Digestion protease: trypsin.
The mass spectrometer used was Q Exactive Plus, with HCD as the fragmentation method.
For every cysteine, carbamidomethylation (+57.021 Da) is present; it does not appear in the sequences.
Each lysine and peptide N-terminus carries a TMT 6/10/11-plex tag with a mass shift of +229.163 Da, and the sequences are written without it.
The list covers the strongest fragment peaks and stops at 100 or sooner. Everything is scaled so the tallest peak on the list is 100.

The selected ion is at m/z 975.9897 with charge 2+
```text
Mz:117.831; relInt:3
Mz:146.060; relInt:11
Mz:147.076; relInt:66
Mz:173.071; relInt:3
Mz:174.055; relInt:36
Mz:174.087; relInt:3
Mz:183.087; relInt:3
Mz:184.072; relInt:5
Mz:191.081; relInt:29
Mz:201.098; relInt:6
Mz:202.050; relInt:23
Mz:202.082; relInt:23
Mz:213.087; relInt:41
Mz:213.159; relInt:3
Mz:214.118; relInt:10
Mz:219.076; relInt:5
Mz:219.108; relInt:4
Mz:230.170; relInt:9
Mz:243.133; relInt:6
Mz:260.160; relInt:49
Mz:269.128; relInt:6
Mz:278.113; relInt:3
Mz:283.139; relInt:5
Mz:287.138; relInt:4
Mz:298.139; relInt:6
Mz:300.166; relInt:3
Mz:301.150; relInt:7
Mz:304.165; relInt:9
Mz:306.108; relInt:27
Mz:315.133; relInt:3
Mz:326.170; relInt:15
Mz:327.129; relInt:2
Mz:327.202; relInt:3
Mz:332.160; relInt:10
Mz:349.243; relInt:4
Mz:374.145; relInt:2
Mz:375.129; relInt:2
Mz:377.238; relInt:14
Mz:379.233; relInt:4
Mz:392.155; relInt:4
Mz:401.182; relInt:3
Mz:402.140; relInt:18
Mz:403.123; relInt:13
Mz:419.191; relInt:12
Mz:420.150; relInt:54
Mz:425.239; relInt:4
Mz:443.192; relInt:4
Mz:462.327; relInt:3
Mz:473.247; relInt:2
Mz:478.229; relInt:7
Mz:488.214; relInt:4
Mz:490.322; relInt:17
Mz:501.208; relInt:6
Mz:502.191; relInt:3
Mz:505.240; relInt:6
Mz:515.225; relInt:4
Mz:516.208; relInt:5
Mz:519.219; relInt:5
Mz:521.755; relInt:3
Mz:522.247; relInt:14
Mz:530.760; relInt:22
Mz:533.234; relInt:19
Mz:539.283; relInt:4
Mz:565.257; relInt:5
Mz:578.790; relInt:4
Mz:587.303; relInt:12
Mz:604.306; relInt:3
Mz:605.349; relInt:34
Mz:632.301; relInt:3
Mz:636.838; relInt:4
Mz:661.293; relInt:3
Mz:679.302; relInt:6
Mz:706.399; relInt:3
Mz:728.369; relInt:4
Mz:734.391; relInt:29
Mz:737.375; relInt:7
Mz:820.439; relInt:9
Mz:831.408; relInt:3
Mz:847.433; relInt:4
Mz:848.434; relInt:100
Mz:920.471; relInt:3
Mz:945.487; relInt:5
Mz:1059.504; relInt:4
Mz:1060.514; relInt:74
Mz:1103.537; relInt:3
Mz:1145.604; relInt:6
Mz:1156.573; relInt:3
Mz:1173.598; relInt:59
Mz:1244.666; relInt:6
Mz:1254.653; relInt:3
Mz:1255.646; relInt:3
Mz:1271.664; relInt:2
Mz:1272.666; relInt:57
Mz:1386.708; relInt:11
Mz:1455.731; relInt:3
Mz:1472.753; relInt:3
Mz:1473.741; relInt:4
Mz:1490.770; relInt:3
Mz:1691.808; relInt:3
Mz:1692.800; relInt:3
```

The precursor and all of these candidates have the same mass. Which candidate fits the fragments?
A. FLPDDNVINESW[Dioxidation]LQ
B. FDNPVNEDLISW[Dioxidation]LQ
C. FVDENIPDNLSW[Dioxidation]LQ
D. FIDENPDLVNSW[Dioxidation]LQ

FIDENPDLVNSW[Dioxidation]LQ, option D.

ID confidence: 0.90
Peaks accounted for: 147.08 y1 +Q, 260.16 y2 +L, 478.23 y3 +W[Dioxidation], 565.26 y4 +S, 679.30 y5 +N, 1103.54 y9, 377.24 b1 +F, 490.32 b2 +I, 605.35 b3 +D, 734.39 b4 +E, 848.43 b5 +N, 945.49 b6 +P, 1060.51 b7 +D, 1173.60 b8 +L, 1272.67 b9 +V, 1386.71 b10 +N, 1473.74 b11 +S, 1691.81 b12 +W[Dioxidation], 243.13 y2-17, 661.29 y5-18, 831.41 b5-17, 1156.57 b8-17, 1254.65 b9-18, 1255.65 b9-17, 1455.73 b11-18, 349.24 a1, 462.33 a2, 706.40 a4, 820.44 a5, 1145.60 a8, 1244.67 a9, 174.09 NS-28 internal, 184.07 NS-18 internal, 202.08 NS internal, 213.09 PD internal, 213.16 LV internal, 214.12 VN internal, 278.11 SW[Dioxidation]-28 internal, 283.14 VNS-18 internal, 301.15 VNS internal, 304.17 W[Dioxidation]L-28 internal, 306.11 SW[Dioxidation] internal, 326.17 PDL internal, 327.13 NPD internal, 327.20 LVN internal, 332.16 W[Dioxidation]L internal, 401.18 SW[Dioxidation]L-18 internal, 402.14 NSW[Dioxidation]-18 internal, 419.19 SW[Dioxidation]L internal, 420.15 NSW[Dioxidation] internal, 425.24 PDLV internal, 519.22 VNSW[Dioxidation] internal, 533.23 NSW[Dioxidation]L internal, 539.28 PDLVN internal, 230.17 tag ion, 1692.80 b12 isotope